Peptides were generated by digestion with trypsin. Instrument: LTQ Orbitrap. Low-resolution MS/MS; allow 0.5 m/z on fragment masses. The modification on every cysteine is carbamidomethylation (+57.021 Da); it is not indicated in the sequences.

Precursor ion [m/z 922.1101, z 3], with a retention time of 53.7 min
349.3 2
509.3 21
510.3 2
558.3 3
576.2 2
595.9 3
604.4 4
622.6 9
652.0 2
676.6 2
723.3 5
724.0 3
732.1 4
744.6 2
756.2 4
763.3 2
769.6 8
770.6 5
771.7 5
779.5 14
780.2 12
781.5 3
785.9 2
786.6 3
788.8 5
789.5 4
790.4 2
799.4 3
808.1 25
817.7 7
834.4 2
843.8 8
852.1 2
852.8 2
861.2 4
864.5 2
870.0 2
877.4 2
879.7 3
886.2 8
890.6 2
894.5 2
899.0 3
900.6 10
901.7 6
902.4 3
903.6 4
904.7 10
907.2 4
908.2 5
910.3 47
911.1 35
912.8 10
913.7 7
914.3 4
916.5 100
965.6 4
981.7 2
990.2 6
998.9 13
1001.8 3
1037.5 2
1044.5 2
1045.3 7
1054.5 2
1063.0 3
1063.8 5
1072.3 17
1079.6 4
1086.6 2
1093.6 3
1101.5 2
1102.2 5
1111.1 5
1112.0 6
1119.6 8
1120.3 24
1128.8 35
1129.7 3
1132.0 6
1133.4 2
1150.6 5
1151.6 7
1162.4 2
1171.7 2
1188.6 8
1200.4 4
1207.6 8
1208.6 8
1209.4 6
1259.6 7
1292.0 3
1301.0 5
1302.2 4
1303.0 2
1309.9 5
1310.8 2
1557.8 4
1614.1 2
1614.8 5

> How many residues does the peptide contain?
Its length is 27 residues.

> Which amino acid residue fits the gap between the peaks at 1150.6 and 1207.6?
gap=57.0; residue=glycine (G); residue mass=57.0

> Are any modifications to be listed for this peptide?
Nope.

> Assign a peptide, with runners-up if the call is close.
HTGPGILSMANAGPGTNGSQFFICTTK
Conf.: very strong
Other possibilities: none

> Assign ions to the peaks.
349.3 is y(3); 509.3 is y(4); 510.3 is y(4) M+1; 622.6 is y(5); 676.6 is b(7); 732.1 is b(16)^2; 779.5 is y(14)^2; 780.2 is b(17)-H2O^2; 808.1 is y(15)^2; 843.8 is y(16)^2; 894.5 is b(9); 900.6 is y(17)^2; 916.5 is y(7); 965.6 is b(10); 998.9 is b(21)^2; 1044.5 is y(8); 1072.3 is b(22)^2; 1079.6 is b(11); 1101.5 is y(21)^2; 1128.8 is b(23)^2; 1150.6 is b(12); 1188.6 is y(10); 1207.6 is b(13); 1557.8 is y(14); 1614.8 is y(15)

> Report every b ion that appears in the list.
b7, b9, b10, b11, b12, b13, b16, b21, b22 and b23.

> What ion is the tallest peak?
The m/z 916.5 peak is y(7), meaning the last 7 residues (FFICTTK), charge 1+.